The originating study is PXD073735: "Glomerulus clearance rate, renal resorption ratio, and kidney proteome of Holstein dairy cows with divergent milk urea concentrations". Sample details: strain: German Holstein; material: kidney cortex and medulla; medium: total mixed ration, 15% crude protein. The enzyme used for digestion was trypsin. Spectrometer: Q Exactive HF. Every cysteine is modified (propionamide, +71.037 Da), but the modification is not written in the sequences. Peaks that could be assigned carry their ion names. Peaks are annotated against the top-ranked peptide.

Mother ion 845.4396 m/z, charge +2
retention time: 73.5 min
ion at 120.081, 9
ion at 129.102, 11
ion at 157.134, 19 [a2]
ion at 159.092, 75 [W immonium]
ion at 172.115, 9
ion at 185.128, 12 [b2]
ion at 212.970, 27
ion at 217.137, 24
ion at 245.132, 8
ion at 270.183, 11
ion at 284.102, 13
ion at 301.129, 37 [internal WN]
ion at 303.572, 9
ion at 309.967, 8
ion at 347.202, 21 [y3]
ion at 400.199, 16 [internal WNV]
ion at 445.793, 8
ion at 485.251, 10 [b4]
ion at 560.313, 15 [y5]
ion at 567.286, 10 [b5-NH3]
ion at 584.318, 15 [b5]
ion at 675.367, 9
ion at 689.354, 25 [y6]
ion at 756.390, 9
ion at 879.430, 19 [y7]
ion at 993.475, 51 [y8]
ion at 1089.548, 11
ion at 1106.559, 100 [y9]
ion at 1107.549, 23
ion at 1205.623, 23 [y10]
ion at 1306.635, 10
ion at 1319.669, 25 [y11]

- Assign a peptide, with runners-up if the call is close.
  AIWNVINW[+3.9949]ENVTAR (confidence 90%)

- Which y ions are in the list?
  y3, y5, y6, y7, y8, y9, y10 and y11.

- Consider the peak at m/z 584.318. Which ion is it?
  The ion at m/z 584.318 is b5, corresponding to the first 5 residues (AIWNV), charge 1+.

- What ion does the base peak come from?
  At m/z 1106.559: y9, corresponding to the last 9 residues (INWENVTAR), charge 1+.